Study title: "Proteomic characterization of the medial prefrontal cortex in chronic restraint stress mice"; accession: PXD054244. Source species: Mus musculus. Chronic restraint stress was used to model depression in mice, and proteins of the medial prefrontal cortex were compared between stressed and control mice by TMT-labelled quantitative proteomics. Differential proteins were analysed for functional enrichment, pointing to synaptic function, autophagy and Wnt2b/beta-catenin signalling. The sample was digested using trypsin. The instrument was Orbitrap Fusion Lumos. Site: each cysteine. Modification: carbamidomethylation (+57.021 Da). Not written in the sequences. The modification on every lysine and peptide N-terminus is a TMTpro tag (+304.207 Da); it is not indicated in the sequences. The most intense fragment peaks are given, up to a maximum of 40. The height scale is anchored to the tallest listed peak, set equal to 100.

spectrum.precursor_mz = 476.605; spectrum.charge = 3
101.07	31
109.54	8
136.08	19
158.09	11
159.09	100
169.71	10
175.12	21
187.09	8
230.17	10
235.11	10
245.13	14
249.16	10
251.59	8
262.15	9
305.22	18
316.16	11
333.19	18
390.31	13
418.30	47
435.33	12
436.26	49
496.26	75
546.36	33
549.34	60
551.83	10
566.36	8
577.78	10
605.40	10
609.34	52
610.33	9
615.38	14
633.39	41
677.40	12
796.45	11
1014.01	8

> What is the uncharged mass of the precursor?
M = (m/z − 1.00728) × 3 = 1426.793 Da.

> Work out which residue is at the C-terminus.
Arginine (R)

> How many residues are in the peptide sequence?
Length: 9 residues.

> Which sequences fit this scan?
LQSWLYASR
Estimated confidence: 99%

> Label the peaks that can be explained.
101.07 → Imm-Q
136.08 → Imm-Y
158.09 → y(1)-NH3
159.09 → Imm-W
175.12 → y(1)
235.11 → YA internal
245.13 → y(2)-NH3
262.15 → y(2)
305.22 → tag ion
316.16 → y(3)-NH3
333.19 → y(3)
390.31 → a(1)
418.30 → b(1)
496.26 → y(4)
546.36 → b(2)
605.40 → a(3)
609.34 → y(5)
615.38 → b(3)-H2O
633.39 → b(3)

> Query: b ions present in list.
b1, b2 and b3.